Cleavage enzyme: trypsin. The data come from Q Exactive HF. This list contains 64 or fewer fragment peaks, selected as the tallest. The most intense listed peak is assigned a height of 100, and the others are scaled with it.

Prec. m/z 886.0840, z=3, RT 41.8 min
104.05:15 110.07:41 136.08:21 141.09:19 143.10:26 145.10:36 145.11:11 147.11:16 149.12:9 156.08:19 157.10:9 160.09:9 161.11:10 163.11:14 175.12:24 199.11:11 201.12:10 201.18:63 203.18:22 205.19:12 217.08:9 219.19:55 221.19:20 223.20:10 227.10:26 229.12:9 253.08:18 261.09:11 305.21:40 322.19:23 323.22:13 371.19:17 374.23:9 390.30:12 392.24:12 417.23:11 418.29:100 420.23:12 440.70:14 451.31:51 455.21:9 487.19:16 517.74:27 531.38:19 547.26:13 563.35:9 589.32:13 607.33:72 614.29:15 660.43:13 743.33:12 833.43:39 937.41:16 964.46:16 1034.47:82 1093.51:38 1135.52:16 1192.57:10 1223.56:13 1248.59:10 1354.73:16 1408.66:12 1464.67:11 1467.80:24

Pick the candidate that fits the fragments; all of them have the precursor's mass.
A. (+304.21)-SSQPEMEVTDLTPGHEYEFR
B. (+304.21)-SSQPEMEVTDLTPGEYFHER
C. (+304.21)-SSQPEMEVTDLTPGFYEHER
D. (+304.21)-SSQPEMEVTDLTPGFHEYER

Answer: A, (+304.21)-SSQPEMEVTDLTPGHEYEFR.

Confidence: high, 99%
Peaks accounted for:
1034.47 y8
607.33 b3
110.07 imm(H)
305.21 intact tag
833.43 b5
1093.51 b7
517.74 y8++
175.12 y1
322.19 y2
136.08 imm(Y)
964.46 b6
1135.52 y9
937.41 y7
487.19 internal PEME
614.29 y4
104.05 imm(M)
440.70 y6++
589.32 b3-H2O
1408.66 b10
743.33 y5
392.24 b1
1464.67 y12
1248.59 y10
1192.57 b8